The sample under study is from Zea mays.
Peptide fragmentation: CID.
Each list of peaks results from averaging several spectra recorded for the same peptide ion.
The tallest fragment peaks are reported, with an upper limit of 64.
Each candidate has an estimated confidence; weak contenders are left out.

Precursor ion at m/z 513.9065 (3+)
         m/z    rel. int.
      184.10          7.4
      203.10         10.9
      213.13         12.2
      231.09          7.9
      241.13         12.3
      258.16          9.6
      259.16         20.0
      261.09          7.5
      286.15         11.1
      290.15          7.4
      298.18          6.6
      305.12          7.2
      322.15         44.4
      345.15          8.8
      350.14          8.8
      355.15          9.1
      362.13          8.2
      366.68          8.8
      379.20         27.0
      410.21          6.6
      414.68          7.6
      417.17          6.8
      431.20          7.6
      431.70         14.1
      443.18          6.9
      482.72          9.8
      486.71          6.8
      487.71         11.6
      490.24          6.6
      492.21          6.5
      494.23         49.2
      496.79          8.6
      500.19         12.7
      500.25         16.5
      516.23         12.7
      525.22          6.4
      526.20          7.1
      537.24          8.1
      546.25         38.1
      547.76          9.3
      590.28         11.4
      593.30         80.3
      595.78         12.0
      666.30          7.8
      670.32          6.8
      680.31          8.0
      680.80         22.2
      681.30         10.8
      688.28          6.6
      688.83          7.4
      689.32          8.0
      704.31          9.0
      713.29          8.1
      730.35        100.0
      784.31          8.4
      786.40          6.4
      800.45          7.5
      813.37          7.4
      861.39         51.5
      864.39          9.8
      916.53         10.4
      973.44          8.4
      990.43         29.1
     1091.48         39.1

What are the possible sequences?
#1 YWVTEMHVDGFR | 0.99

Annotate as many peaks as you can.
mz,ion
203.10,TE-CO internal
231.09,TE internal
258.16,WV-CO internal
286.15,WV internal
322.15,a2+
350.14,b2+
362.13,TEM internal
379.20,y3+
431.20,y7++
486.71,y8-H2O++
494.23,y4+
516.23,WVTE internal
537.24,y9-H2O++
546.25,y9++
593.30,y5+
595.78,y10++
680.31,y11-NH3++
730.35,y6+
861.39,y7+
990.43,y8+
1091.48,y9+